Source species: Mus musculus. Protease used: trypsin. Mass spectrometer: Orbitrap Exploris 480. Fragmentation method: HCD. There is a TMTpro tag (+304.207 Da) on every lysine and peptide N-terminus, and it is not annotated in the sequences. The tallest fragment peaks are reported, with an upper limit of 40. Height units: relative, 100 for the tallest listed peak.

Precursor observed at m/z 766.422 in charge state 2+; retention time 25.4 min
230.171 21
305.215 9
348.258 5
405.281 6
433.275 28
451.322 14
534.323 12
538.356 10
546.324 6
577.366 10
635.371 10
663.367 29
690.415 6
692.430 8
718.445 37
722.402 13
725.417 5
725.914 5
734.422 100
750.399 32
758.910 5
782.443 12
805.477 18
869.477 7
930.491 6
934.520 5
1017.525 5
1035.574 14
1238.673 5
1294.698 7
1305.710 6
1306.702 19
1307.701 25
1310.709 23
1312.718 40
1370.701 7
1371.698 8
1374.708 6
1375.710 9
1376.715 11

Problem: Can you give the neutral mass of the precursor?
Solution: The m/z less the proton mass (1.00728), all multiplied by 2, is 1530.829 Da.

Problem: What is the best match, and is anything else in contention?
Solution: QTESPM(ox)SK [99%]

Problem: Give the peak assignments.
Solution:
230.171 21 ?
305.215 9 intact tag
348.258 5 ?
405.281 6 a1
433.275 28 b1
451.322 14 y1
534.323 12 b2
538.356 10 y2
546.324 6 ?
577.366 10 ?
635.371 10 a3
663.367 29 b3
690.415 6 ?
692.430 8 ?
718.445 37 y4-CH4SO
722.402 13 a4
725.417 5 ?
725.914 5 ?
734.422 100 prec-CH4SO 2+
750.399 32 b4
758.910 5 ?
782.443 12 y4
805.477 18 y5-CH4SO
869.477 7 y5
930.491 6 b6-CH4SO
934.520 5 y6-CH4SO
1017.525 5 b7-CH4SO
1035.574 14 y7-CH4SO
1238.673 5 ?
1294.698 7 ?
1305.710 6 ?
1306.702 19 ?
1307.701 25 ?
1310.709 23 ?
1312.718 40 ?
1370.701 7 ?
1371.698 8 ?
1374.708 6 ?
1375.710 9 ?
1376.715 11 ?

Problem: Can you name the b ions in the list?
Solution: b1, b2, b3 and b4.

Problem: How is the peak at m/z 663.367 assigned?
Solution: The ion b3 gives the peak at m/z 663.367; it corresponds to the first 3 residues (QTE), charge 1+.